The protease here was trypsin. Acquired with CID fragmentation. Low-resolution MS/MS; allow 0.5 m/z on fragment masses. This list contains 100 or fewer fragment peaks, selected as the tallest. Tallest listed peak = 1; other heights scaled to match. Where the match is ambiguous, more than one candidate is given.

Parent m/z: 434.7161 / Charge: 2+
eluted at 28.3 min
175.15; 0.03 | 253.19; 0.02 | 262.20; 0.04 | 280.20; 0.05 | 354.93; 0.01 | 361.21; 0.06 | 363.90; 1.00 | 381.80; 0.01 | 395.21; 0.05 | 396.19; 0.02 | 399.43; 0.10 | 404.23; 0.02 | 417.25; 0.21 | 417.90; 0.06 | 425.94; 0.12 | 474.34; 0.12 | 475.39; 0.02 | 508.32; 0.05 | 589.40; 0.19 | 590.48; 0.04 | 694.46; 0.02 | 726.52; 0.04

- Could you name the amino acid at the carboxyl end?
  R = arginine.

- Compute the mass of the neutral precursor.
  867.418 Da, which is the difference m/z − 1.00728 multiplied by 2.

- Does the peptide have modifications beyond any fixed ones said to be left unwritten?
  No, there is none to report.

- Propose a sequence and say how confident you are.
  AAHDIGER (very strong)

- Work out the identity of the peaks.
  - y1, 175.15
- b3-H2O, 262.20
- b3, 280.20
- y3, 361.21
- y6++, 363.90
- b4, 395.21
- b4 isotope, 396.19
- y7++, 399.43
- p-H2O++, 425.94
- y4, 474.34
- y4 isotope, 475.39
- b5, 508.32
- y5, 589.40
- y5 isotope, 590.48
- b7, 694.46
- y6, 726.52

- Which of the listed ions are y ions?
  y1, y3, y4, y5, y6 and y7.

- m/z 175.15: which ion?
  Assignment for m/z 175.15: y1, i.e. the last residue (R), charge 1+.

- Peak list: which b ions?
  b3, b4, b5 and b7.